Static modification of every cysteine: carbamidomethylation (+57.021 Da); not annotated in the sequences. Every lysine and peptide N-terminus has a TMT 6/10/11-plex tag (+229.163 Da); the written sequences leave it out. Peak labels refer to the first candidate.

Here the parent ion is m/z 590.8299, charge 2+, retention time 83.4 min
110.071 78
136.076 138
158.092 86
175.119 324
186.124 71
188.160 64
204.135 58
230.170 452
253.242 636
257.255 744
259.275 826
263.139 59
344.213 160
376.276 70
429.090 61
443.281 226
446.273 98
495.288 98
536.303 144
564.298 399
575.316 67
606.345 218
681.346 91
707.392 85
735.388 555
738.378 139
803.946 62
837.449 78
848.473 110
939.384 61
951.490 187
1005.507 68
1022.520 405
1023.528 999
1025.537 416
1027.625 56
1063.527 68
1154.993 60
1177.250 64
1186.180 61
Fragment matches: 175.119 (y1 +R), 446.273 (y4 +LSA), 575.316 (y5 +E), 738.378 (y6 +Y), 837.449 (y7 +V), 344.213 (b1 +N), 443.281 (b2 +V), 606.345 (b3 +Y), 735.388 (b4 +E), 848.473 (b5 +L), 158.092 (y1-NH3), 707.392 (a4), 136.076 (Y immonium), 230.170 (intact tag)
Call: NVYELSAR
Assignment confidence: 0.99
Competing matches: none close
Modified residues: only the fixed ones | Chemical formula: C49[13C]4H86N13[15N]O16 | Matched intensity: 32% | Cleavages seen: 6 of 7 | Species: Mytilus galloprovincialis | Precursor neutral mass: 1179.645 Da | Order not fixed by the main ion series: S6-A7

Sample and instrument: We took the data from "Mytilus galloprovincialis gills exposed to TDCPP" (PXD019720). The sample is from Mytilus galloprovincialis. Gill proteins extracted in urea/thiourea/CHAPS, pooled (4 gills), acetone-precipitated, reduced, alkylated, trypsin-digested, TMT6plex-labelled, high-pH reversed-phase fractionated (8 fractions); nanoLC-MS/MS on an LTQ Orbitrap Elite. Recorded for this sample: run type: fraction series; material: gills; mixed conditions: control, solvent control (acetone) and TDCPP 10 µg/L at 7 and 28 days; extract: high pH reversed-phase peptide fraction; fraction: fraction 3. The peptides come from proteins digested with trypsin. MS/MS acquired on LTQ Orbitrap Elite.